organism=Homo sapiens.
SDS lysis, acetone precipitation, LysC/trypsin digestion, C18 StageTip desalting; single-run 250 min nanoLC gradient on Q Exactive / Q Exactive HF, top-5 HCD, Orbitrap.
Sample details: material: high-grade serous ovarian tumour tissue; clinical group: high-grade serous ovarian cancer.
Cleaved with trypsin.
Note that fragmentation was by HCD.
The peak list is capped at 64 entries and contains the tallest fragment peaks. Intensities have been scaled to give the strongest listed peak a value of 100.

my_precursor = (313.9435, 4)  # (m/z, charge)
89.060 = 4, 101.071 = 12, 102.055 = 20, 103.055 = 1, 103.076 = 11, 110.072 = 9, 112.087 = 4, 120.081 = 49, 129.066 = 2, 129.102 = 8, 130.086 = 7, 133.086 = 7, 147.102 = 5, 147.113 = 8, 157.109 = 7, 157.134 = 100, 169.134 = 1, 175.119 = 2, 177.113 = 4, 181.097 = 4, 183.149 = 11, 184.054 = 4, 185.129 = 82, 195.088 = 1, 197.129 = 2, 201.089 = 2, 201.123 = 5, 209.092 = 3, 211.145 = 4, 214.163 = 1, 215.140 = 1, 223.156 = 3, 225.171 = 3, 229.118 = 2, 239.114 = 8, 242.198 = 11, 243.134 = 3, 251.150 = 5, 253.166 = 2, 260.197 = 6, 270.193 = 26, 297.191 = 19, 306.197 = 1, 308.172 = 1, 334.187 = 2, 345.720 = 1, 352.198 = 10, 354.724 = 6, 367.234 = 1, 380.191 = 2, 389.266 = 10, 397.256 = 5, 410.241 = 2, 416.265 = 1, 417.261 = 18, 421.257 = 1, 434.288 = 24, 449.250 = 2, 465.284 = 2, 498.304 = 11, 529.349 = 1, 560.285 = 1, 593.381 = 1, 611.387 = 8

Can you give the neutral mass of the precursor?
Applying (m/z − 1.00728) × 4 yields 1251.745 Da.

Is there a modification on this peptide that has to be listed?
No, nothing to report.

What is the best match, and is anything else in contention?
RLFQPLTHLK [firm]

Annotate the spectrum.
{"imm. F": 120.081, "b2": 270.193, "y5-H2O^2": 297.191, "b3": 417.261, "imm. Q": 101.071, "a2": 242.198, "y4": 498.304, "a3": 389.266, "internal LTH": 352.198, "imm. H": 110.072, "y1-H2O": 129.102, "y1": 147.113, "y5": 611.387, "y1-NH3": 130.086, "y6^2": 354.724, "y2": 260.197, "y3": 397.256, "imm. R-NH3": 112.087, "internal LTH-H2O": 334.187, "y7-NH3^2": 410.241, "internal LTHL": 465.284, "internal PLTH": 449.250, "b2-NH3": 253.166, "y6-H2O^2": 345.720, "y5^2": 306.197, "y5-H2O": 593.381}

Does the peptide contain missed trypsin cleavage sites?
1 found, after R1.